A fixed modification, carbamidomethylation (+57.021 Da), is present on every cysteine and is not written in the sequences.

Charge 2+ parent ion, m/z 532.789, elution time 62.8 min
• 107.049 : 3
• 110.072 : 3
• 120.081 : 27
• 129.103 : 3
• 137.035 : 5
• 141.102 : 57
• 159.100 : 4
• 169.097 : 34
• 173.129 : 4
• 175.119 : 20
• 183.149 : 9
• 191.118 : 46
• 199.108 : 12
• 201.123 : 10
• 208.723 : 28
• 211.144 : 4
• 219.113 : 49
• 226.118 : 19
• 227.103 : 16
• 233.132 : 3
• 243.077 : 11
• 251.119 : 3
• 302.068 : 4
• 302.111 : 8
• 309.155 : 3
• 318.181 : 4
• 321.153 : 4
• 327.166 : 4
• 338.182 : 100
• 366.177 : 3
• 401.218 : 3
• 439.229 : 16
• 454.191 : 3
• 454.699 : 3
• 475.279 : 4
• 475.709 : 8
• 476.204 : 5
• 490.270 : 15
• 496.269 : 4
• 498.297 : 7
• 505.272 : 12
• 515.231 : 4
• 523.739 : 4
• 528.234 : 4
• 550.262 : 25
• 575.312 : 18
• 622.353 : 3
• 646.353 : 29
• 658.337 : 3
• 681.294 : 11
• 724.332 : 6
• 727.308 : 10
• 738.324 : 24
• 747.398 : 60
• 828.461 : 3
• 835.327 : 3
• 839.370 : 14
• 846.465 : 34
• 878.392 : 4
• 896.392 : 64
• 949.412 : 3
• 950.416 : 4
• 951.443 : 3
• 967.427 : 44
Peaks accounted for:
175.119: y1
575.312: y5
646.353: y6
747.398: y7
846.465: y8
219.113: b2
318.181: b3
490.270: b5
828.461: y8-H2O
401.218: b4-H2O
191.118: a2
120.081: Imm-F
Proposed sequence: AFVTASELAR [secure]
Modified residues: none
Formula: C47H77N13O15
Intensity explained: 32%
Organism: Liquorilactobacillus hordei
Measured neutral mass: 1063.563 Da

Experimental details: The proteins had been digested by trypsin. Mass spectrometer: Q Exactive HF. Fragmentation method: HCD.